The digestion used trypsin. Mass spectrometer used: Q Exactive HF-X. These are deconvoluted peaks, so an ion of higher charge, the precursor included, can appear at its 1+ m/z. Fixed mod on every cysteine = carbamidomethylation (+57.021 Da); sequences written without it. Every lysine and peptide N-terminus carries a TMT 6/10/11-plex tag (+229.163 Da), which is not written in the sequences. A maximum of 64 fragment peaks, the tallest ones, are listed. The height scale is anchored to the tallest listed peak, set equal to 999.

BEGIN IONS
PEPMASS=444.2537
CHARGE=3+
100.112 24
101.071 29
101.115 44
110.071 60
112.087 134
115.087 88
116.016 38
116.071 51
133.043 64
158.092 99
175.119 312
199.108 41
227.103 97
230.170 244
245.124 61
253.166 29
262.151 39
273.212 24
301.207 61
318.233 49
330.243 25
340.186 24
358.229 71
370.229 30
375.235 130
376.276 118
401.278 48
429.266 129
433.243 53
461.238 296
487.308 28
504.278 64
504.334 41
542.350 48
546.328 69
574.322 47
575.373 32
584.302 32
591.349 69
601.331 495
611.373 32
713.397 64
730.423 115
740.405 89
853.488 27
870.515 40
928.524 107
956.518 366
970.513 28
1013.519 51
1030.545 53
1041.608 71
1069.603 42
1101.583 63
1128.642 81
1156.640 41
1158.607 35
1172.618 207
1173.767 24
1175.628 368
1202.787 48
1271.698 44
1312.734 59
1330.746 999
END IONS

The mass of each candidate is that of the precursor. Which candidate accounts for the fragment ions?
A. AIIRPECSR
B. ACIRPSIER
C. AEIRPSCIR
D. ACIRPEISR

Answer: D (ACIRPEISR). Number of matched b and y ions: 6 for A, 10 for B, 4 for C and 14 for D.

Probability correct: 0.99
Identified fragments:
112.09	imm(R-NH3)
133.04	imm(C(cam))
158.09	y1-NH3
175.12	y1
199.11	internal-PE-CO
227.10	internal-PE
230.17	intact tag
245.12	y2-NH3
262.15	y2
273.21	a1
301.21	b1
340.19	internal-PEI
375.24	y3
433.24	a2
461.24	b2
504.28	y4
546.33	a3
574.32	b3
584.30	y5-NH3
601.33	y5
713.40	b4-NH3
730.42	b4
740.41	y6-NH3
853.49	y7-NH3
870.52	y7
928.52	a6
956.52	b6
1013.52	y8-NH3
1030.55	y8
1041.61	a7
1069.60	b7
1128.64	a8
1156.64	b8
1330.75	p